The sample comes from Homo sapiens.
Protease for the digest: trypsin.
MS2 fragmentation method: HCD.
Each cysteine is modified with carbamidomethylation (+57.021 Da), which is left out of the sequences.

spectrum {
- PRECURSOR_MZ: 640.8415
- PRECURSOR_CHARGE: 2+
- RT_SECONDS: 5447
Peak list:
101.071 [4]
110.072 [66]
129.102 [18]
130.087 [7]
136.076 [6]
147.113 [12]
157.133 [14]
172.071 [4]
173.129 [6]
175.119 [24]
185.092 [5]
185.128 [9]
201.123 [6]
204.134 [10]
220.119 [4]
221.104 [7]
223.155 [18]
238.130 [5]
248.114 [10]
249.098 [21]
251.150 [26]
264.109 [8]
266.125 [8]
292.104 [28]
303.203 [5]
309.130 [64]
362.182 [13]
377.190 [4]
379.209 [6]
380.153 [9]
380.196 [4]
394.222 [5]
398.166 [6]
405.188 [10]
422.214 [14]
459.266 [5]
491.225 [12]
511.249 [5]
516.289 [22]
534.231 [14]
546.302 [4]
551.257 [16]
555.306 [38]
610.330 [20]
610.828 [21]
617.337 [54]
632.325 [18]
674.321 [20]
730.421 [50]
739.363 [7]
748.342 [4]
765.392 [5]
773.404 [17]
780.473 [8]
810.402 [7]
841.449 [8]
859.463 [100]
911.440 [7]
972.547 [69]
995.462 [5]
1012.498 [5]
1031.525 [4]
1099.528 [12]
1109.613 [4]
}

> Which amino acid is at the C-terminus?
Arginine, symbol R.

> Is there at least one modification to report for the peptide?
Yes, as follows: carbamylation on the N-terminus.

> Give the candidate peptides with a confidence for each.
(+43.01)-QHLEITGGQVR (prob. 99%)

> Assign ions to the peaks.
  859.463 y8
  972.547 y9
  110.072 imm(H)
  309.130 b2
  617.337 y6
  730.421 y7
  555.306 y10^2
  292.104 b2-NH3
  251.150 internal-HL
  175.119 y1
  516.289 y5
  223.155 internal-HL-CO
  632.325 precursor-NH3^2
  551.257 b4
  422.214 b3
  534.231 b4-NH3
  362.182 internal-HLE-H2O
  405.188 b3-NH3
  841.449 y8-H2O
  394.222 a3
  459.266 y4
  765.392 b6
  1109.613 y10
  172.071 b1
  546.302 y10-H2O^2
  380.196 internal-HLE
  101.071 imm(Q)